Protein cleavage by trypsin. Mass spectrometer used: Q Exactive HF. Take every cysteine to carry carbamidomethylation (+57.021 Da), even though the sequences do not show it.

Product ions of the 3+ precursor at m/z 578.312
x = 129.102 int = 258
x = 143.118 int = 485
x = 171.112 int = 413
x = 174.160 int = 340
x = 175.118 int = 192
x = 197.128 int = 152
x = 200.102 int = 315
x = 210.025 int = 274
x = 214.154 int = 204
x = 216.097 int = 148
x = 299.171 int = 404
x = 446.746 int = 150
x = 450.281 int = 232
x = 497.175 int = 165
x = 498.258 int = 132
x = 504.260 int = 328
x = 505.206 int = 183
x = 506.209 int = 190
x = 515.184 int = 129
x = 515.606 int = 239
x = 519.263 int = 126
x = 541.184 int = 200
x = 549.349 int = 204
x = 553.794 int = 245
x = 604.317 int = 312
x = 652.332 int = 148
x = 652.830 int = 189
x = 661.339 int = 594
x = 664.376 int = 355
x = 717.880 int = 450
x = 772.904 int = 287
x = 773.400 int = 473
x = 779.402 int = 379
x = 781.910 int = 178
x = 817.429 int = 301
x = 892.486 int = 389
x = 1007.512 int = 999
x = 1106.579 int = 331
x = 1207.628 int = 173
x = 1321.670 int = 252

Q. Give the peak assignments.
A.
* 175.12 = y(1) +R
* 450.28 = y(3) +FK
* 549.35 = y(4) +V
* 664.38 = y(5) +D
* 779.40 = y(6) +D
* 892.49 = y(7) +L
* 446.75 = y(7) 2+
* 1007.51 = y(8) +D
* 504.26 = y(8) 2+
* 1106.58 = y(9) +V
* 553.79 = y(9) 2+
* 1207.63 = y(10) +T
* 604.32 = y(10) 2+
* 1321.67 = y(11) +N
* 661.34 = y(11) 2+
* 717.88 = y(12) 2+ +I
* 781.91 = y(13) 2+ +Q
* 817.43 = y(14) 2+ +A
* 171.11 = b(2) +VA
* 299.17 = b(3) +Q
* 652.33 = y(11)-H2O 2+
* 652.83 = y(11)-NH3 2+
* 772.90 = y(13)-H2O 2+
* 773.40 = y(13)-NH3 2+
* 143.12 = a(2)
* 200.10 = int. AQ
* 216.10 = int. NT

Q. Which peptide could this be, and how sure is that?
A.
  VAQINTVDLDDVFKR, probability 99%